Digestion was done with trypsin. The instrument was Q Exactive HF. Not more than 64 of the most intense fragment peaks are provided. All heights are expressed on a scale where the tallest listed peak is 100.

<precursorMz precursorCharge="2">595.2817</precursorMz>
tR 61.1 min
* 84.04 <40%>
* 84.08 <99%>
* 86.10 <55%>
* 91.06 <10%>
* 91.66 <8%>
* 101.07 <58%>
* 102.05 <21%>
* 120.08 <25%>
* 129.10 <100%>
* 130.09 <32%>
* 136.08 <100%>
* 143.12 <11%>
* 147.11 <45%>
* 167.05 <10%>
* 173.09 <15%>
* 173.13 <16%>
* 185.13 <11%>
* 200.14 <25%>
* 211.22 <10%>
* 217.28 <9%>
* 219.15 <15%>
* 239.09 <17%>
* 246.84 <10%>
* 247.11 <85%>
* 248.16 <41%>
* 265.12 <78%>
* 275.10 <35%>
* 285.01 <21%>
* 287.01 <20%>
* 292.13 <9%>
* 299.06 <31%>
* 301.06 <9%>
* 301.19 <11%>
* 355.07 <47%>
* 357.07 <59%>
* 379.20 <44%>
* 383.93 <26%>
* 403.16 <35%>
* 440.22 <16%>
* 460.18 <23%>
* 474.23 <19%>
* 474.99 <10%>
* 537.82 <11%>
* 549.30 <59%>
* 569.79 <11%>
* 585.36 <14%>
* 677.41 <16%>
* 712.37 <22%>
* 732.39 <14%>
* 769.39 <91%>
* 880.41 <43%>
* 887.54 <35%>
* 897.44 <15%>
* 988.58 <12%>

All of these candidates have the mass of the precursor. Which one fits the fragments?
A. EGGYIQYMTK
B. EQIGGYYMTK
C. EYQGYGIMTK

Result: C, EYQGYGIMTK.

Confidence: almost certain
Annotated peaks: {"imm E-H2O": 84.04, "imm K-NH3": 84.08, "imm L/I": 86.10, "imm Q": 101.07, "a1+": 102.05, "y1-H2O+": 129.10, "y1-NH3+": 130.09, "imm Y": 136.08, "y1+": 147.11, "y2+": 248.16, "a2+": 265.12, "b2-H2O+": 275.10, "int YQ": 292.13, "y3+": 379.20, "b3-H2O+": 403.16, "y8-H2O++": 440.22, "b4-H2O+": 460.18, "y5+": 549.30, "y6+": 712.37, "y7+": 769.39, "y8-NH3+": 880.41, "y8+": 897.44}